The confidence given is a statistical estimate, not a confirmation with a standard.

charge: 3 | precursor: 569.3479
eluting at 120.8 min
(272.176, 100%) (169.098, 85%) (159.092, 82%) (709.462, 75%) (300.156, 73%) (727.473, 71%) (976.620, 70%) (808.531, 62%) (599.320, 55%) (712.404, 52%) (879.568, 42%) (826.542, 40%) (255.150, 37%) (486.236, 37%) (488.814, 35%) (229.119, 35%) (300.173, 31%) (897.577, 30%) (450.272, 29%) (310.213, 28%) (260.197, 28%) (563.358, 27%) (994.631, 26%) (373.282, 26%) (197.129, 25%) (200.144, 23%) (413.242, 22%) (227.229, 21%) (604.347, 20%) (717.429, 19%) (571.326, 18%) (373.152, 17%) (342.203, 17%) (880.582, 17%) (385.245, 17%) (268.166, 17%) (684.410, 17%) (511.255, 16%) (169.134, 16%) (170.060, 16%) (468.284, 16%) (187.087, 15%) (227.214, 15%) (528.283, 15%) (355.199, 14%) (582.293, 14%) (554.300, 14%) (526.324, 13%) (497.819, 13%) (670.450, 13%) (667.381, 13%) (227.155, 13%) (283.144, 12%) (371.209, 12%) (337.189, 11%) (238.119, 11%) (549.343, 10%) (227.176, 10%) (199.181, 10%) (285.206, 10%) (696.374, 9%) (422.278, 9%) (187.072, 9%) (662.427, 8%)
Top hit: WLLDALPAVGTPVIIK
Conf.: 0.99
Modifications: none | Chemical formula: C83H136N18O20 | Theoretical neutral mass: 1705.0178 Da | Error: +2.4 ppm | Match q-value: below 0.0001 | Precursor neutral mass: 1705.022 Da | Residues the ladder does not order: W1-L2, L3-D4, P12-V13, I15-K16
Explained peaks:
  159.09 imm(W)
  169.10 internal PA
  169.13 internal PV-CO
  187.07 internal DA
  197.13 internal PV
  199.18 internal LL-CO
  227.18 internal LL
  229.12 internal LD
  260.20 y2+
  268.17 internal PAV
  272.18 a2+
  285.21 y5++
  300.16 internal LDA
  300.17 b2+
  310.21 internal PVI
  342.20 internal LLD
  355.20 internal VGTP
  373.28 y3+
  413.24 internal LLDA
  488.81 y10-H2O++
  497.82 y10++
  528.28 b4+
  571.33 a5+
  599.32 b5+
  670.45 y6+
  684.41 a6+
  709.46 y7-H2O+
  712.40 b6+
  727.47 y7+
  808.53 y8-H2O+
  826.54 y8+
  879.57 y9-H2O+
  897.58 y9+
  976.62 y10-H2O+
  994.63 y10+

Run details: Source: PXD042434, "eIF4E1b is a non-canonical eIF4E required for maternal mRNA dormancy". organism=Danio rerio. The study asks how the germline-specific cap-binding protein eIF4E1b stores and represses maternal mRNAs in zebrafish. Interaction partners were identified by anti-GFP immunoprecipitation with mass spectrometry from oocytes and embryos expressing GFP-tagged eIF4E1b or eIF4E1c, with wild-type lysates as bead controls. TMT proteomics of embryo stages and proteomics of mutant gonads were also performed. Protease used: trypsin. Fragmented using HCD.